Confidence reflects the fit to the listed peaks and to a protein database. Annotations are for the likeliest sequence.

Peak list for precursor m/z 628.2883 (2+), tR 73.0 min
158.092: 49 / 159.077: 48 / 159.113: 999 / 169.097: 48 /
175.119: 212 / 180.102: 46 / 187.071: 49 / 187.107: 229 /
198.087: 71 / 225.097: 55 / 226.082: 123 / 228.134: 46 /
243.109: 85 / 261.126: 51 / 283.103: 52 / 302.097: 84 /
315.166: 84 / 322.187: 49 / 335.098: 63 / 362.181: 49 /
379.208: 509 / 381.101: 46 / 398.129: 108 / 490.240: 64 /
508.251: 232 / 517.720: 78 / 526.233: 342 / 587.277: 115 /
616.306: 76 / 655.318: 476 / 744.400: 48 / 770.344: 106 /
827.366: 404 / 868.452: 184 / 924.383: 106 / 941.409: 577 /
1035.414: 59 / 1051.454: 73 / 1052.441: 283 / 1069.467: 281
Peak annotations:
* 159.113 = a2
* 941.409 = y8
* 379.208 = y3
* 655.318 = y5
* 827.366 = y7
* 526.233 = y9-18(2+)
* 1052.441 = y9-17
* 1069.467 = y9
* 508.251 = y4
* 187.107 = b2
* 175.119 = y1
* 924.383 = y8-17
* 770.344 = y6
* 243.109 = QN internal
* 315.166 = b3
* 1051.454 = y9-18
* 490.240 = y4-18
* 158.092 = y1-17
* 322.187 = y2
* 362.181 = y3-17
* 187.071 = EG internal
* 159.077 = EG-28 internal
* 169.097 = b2-18
* 228.134 = VQ internal
Top candidate: SVQNGDFEGFR [near certain, 99%]
PTMs: none
Formula: C54H78N16O19
Precursor mass error: -0.7 ppm
Intensity explained: 81%
Protein match: Penicillin-binding protein 1A (mrca, Q5LQA6)
Protein's organism: Ruegeria pomeroyi
Measured neutral mass: 1254.562 Da
Order taken from the database: S1-V2

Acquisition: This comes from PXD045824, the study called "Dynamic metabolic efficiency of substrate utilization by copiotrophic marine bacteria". The study's record names Alteromonas macleodii and Ruegeria pomeroyi DSS-3. The sample: strain: DSS-3; material: cells; medium: acetate. Digestion protease: trypsin. MS instrument: Orbitrap Fusion.